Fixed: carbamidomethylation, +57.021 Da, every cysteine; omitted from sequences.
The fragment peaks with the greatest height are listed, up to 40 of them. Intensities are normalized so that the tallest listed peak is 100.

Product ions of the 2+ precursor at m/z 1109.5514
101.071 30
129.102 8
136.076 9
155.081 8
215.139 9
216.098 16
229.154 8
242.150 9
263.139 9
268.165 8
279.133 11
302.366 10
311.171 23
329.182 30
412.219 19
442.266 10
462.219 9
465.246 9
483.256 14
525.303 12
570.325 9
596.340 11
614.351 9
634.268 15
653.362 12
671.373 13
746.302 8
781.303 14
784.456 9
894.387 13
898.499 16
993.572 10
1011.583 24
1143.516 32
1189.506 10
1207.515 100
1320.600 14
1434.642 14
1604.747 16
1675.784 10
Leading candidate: ISQLTAGLNIPTDLM(ox)GDKEGE
ID confidence: 0.99
Other contenders: none in contention
Theoretical neutral mass: 2217.0835 Da; Error: +2.1 ppm; Explained intensity: 79%; Cleavages seen: 12 of 20; Protein match: Nucleoid-associated protein lpg2755 (lpg2755, Q5ZRX1); Precursor neutral mass: 2217.088 Da; Residues whose order the peaks leave open: I1-Q3, P11-D13, G16-D17, K18-E21
Peaks accounted for: y11 = 1207.515 | y11-CH4SO = 1143.516 | b3 = 329.182 | Imm-Q = 101.071 | b10 = 1011.583 | b3-H2O = 311.171 | y15 = 1604.747 | int. SQ = 216.098 | b9 = 898.499 | y6 = 634.268 | y12 = 1320.600 | y13 = 1434.642 | y7 = 781.303 | b7 = 671.373 | y8 = 894.387 | b5-H2O = 525.303 | b7-H2O = 653.362 | b6-H2O = 596.340 | b4 = 442.266 | y11-H2O = 1189.506 | y16 = 1675.784 | b10-H2O = 993.572 | b8 = 784.456 | y4 = 462.219 | b6 = 614.351 | int. QL = 242.150 | int. LT = 215.139

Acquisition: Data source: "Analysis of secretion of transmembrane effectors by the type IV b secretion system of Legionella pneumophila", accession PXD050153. Sample: Legionella pneumophila. The proteins underwent trypsin digestion. Data were collected with HCD fragmentation on Q Exactive.